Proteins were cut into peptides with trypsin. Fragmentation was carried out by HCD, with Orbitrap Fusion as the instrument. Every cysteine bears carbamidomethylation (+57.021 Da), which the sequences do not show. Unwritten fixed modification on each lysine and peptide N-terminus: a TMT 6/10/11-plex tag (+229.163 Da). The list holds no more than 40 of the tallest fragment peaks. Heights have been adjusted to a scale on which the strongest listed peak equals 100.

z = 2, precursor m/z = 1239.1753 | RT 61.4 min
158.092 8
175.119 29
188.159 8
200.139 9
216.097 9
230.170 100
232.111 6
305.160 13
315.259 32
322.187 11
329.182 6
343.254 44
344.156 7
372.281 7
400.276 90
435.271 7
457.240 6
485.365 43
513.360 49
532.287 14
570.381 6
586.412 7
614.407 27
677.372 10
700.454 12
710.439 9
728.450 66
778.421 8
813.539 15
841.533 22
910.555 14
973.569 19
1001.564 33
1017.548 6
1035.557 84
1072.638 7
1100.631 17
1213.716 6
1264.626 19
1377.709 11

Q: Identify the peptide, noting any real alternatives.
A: LGITNLCVIGGDGSLTGANLFR
How sure: very strong

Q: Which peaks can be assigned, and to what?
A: 158.092 is y1-NH3, 175.119 is y1, 216.097 is internal-TN, 230.170 is tag ion, 305.160 is y2-NH3, 315.259 is a1, 322.187 is y2, 329.182 is internal-ITN, 343.254 is b1, 344.156 is internal-TGAN, 372.281 is a2, 400.276 is b2, 435.271 is y3, 485.365 is a3, 513.360 is b3, 532.287 is y4-NH3, 586.412 is a4, 614.407 is b4, 677.372 is y6, 700.454 is a5, 710.439 is b5-H2O, 728.450 is b5, 778.421 is y7, 813.539 is a6, 841.533 is b6, 973.569 is a7, 1001.564 is b7, 1017.548 is y10-H2O, 1035.557 is y10, 1072.638 is a8, 1100.631 is b8, 1213.716 is b9, 1264.626 is y13, 1377.709 is y14

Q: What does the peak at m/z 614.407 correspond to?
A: For m/z 614.407, the assignment is b4: the first 4 residues (LGIT), charge 1+.